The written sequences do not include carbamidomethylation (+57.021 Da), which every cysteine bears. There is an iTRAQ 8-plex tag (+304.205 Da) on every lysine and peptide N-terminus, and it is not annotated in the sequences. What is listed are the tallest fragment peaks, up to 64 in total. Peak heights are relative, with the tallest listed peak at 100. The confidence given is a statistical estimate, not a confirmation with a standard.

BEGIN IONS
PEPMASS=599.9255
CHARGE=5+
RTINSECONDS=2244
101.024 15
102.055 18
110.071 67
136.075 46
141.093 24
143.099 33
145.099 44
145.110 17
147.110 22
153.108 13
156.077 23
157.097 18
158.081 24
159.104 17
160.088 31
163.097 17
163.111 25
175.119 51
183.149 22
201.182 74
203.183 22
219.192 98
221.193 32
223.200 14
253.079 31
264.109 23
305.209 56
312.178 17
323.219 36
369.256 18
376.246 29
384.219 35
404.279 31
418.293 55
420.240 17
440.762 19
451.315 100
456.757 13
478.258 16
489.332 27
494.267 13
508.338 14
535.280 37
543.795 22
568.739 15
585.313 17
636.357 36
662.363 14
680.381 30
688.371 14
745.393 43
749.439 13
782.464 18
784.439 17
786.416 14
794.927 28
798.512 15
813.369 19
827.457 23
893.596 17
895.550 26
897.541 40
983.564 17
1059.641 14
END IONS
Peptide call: ALVDDHNQPIVNNFRPPQPLNHR
Estimated confidence: 90%
Theoretical neutral mass: 2994.5843 Da
Precursor error: +2.3 ppm
Explained intensity: 21%
Protein match: Carbonic anhydrase (L7VX65)
Residues: 251-273
Organism: Penaeus vannamei
Observed mass: 2994.591 Da
Marked peaks:
| m/z | ion |
|---|---|
| 110.071 | imm(H) |
| 175.119 | y1 |
| 312.178 | y2 |
| 376.246 | b1 |
| 478.258 | b6(2+) |
| 489.332 | b2 |
| 535.280 | b7(2+) |
| 636.357 | y5 |
| 688.371 | y11(2+) |
| 745.393 | y12(2+) |
| 786.416 | y13-NH3(2+) |
| 794.927 | y13(2+) |

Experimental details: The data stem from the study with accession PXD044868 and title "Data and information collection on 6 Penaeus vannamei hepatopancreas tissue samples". The sample under study is from Penaeus vannamei. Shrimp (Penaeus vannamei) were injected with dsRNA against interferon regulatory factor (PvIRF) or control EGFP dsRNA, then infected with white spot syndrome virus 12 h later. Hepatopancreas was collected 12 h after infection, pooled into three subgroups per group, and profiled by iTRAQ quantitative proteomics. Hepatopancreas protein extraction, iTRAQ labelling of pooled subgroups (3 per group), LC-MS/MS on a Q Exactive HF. Recorded for this sample: material: hepatopancreas; treatment: white spot syndrome virus infection; time: 12 h post infection. The protease here was trypsin. What were the spectra measured on? Q Exactive HF.